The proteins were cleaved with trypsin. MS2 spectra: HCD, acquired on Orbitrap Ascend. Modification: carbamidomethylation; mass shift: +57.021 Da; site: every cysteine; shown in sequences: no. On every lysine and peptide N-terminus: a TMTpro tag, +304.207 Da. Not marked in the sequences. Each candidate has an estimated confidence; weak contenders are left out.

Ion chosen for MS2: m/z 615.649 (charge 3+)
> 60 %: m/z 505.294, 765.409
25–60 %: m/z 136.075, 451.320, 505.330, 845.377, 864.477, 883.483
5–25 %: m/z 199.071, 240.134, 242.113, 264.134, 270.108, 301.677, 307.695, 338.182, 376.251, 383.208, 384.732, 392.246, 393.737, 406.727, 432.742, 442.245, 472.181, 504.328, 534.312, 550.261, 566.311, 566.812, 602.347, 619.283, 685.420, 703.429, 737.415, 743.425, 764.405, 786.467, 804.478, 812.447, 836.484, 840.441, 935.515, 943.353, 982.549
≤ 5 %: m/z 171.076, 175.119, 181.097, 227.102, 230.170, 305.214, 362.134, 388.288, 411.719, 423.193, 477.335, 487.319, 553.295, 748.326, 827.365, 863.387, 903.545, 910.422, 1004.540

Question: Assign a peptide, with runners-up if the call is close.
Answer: AEPYVAS[+79.9663]EYK
Match probability: 0.99
Competing matches: none close

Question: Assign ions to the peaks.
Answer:
ion	m/z
b4	765.409
b2	505.294
y1	451.320
y5-H3PO4	883.483
immonium Y	136.075
b5	864.477
a4	737.415
y5-H3PO4²⁺	442.245
b3	602.347
b1	376.251
y4-H3PO4	812.447
y6-H3PO4	982.549
y3	743.425
a5	836.484
y4-H3PO4²⁺	406.727
b6	935.515
y2²⁺	307.695
b7-H3PO4	1004.540
internal EP	227.102
cleaved tag	305.214
y4	910.422

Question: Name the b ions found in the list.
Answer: b1, b2, b3, b4, b5 and b6.

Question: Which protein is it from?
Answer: Dedicator of cytokinesis protein 9 (DOCK9, Q9BZ29), residues 921 to 930.

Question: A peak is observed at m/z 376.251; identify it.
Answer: Peak at m/z 376.251, assigned b1: the first residue (A), charge 1+.

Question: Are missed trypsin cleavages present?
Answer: None.